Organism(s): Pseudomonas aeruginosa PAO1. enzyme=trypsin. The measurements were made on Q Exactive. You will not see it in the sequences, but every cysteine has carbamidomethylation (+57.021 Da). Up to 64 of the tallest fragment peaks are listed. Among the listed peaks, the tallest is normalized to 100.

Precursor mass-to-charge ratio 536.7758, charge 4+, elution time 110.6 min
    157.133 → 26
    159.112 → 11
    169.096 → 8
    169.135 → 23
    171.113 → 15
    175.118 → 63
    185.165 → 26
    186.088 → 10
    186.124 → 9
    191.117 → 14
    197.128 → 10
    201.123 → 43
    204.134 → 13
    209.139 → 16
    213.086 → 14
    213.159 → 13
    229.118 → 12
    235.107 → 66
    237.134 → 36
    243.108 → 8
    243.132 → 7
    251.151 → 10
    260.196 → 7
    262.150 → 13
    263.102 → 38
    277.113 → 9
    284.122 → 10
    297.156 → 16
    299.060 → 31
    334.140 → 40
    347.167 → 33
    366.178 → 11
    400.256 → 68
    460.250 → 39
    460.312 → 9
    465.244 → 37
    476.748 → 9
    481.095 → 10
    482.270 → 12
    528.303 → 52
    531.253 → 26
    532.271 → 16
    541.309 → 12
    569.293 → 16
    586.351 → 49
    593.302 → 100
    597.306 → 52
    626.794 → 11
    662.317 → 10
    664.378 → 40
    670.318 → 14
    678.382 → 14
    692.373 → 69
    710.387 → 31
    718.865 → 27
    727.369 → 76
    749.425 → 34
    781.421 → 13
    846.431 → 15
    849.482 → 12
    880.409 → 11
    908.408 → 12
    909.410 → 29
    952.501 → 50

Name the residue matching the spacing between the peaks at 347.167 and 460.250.
The step is 113.083; leucine or isoleucine (L/I) has residue mass 113.084 and matches it.

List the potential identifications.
{"HVEVQVLSDGQGNAIHLGDR": 0.99}

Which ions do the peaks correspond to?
{"593.302": "b5", "692.373": "b6", "175.118": "y1", "597.306": "y5", "952.501": "y9", "664.378": "a6", "460.250": "y4", "465.244": "b4", "237.134": "b2", "347.167": "y3", "710.387": "y6", "297.156": "b5++", "569.293": "y11++", "532.271": "precursor-H2O++++", "209.139": "a2", "670.318": "y13++", "781.421": "y7", "366.178": "b3", "626.794": "y12++", "476.748": "y9++", "243.108": "int. GQG"}

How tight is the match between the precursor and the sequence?
The computed m/z is 536.7765; the error is therefore -1.4 ppm.

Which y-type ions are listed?
y1, y3, y4, y5, y6, y7, y9, y11, y12 and y13.

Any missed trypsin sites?
The peptide contains none.

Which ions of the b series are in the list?
b2, b3, b4, b5 and b6.